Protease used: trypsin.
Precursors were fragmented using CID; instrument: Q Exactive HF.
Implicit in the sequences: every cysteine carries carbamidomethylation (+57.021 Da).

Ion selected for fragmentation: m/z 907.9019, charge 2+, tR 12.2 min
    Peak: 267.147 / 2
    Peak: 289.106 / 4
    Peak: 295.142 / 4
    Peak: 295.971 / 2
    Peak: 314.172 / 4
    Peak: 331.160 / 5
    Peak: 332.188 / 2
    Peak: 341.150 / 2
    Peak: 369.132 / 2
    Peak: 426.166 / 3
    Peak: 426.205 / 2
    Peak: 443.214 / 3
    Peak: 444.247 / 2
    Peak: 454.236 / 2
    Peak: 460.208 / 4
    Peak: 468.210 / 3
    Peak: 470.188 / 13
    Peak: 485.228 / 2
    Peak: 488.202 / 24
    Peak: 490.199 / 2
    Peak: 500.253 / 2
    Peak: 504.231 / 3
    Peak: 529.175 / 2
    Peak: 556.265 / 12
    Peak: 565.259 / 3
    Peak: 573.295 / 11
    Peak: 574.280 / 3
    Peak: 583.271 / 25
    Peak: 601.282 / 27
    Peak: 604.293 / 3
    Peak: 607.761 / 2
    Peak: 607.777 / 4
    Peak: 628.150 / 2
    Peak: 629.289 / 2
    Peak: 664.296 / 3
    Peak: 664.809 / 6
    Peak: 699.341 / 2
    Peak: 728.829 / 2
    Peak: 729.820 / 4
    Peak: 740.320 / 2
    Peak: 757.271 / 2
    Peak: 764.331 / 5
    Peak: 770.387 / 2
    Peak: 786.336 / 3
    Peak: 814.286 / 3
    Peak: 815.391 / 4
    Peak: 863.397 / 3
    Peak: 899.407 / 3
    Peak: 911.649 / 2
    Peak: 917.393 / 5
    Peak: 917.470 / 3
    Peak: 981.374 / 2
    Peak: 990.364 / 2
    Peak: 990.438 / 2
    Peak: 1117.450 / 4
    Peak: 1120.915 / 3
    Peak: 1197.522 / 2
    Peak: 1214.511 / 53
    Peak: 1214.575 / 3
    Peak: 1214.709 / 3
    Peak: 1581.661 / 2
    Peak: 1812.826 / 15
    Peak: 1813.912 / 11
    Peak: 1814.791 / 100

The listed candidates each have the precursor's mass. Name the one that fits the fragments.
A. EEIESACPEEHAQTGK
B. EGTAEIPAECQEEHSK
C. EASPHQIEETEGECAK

Pick B, EGTAEIPAECQEEHSK. Matched b and y fragment ions: 2 for A, 12 for B and 1 for C.

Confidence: 0.99
Ion assignments: 314.172 is internal AEI, 341.150 is b4-H2O, 460.208 is a5, 470.188 is b5-H2O, 488.202 is b5, 500.253 is y4, 583.271 is b6-H2O, 601.282 is b6, 607.761 is y10^2, 629.289 is y5, 664.296 is y11^2, 728.829 is y12^2, 740.320 is y6-NH3, 764.331 is y13^2, 917.393 is y7, 1117.450 is y9, 1214.511 is y10, 1581.661 is b14, 1814.791 is precursor